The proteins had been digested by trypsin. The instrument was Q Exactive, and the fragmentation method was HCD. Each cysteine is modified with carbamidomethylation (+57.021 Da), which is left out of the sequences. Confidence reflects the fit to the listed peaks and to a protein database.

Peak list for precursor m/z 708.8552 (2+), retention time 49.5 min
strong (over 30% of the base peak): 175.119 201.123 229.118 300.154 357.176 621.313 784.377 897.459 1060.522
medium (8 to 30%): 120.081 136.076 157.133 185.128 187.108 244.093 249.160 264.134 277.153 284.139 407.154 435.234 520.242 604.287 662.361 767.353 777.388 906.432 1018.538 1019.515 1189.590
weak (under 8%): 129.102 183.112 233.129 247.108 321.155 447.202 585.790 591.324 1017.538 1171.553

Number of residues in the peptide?
Residues: 10.

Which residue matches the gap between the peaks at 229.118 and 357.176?
The difference is 128.058, which corresponds to glutamine (Q), residue mass 128.059.

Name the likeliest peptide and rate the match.
LDQYLYPWYR - very high

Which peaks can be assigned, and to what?
  136.076 immonium Y
  175.119 y1
  201.123 a2
  229.118 b2
  244.093 int DQ
  249.160 int YL-CO
  277.153 int YL
  284.139 int PW
  321.155 y2-NH3
  357.176 b3
  407.154 int DQY
  447.202 int YPW
  520.242 b4
  604.287 y4-NH3
  621.313 y4
  767.353 y5-NH3
  784.377 y5
  897.459 y6
  1060.522 y7
  1171.553 y8-NH3

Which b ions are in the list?
b2, b3 and b4.

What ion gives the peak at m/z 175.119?
m/z 175.119 represents y1, namely the last residue (R), charge 1+.

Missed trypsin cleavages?
None.